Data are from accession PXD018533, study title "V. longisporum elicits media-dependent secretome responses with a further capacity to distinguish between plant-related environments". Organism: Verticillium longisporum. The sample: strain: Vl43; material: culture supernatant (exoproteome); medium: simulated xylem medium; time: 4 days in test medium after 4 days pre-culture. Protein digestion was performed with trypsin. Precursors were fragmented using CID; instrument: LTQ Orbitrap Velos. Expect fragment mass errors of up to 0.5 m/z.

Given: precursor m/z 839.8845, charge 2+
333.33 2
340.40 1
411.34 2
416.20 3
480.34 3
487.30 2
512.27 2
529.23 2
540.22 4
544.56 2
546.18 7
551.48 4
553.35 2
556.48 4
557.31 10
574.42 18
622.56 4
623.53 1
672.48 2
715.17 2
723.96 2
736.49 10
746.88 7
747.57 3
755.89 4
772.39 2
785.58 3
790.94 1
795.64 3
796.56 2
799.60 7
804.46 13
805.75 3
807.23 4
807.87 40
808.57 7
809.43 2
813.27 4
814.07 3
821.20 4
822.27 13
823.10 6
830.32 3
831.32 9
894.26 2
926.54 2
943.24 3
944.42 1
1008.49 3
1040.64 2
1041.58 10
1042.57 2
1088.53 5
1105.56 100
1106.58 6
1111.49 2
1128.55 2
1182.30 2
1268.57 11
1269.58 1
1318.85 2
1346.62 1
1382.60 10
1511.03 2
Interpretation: APQNYPNSANAAM(ox)ASR - near certain, 99%
Elemental formula: C68H107N23O25S
Theoretical neutral mass: 1677.7529 Da
Bond coverage: 13 of 15
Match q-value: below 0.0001
Protein's organism: Verticillium longisporum
Observed mass: 1677.754 Da
Residues whose order the peaks leave open: A14-R16
Annotated peaks: y3 333.33, y4 480.34, y5 551.48, y6 622.56, y7 736.49, y8 807.87, y10 1008.49, y11 1105.56, y12 1268.57, y13 1382.60, y14^2 755.89, y15^2 804.46, b4 411.34, b5 574.42, b7 785.58, b11 1128.55, y11-NH3 1088.53, b5-H2O 556.48, b5-NH3 557.31, p-H2O^2 831.32, y6 M+1 623.53, y11 M+1 1106.58, y12 M+1 1269.58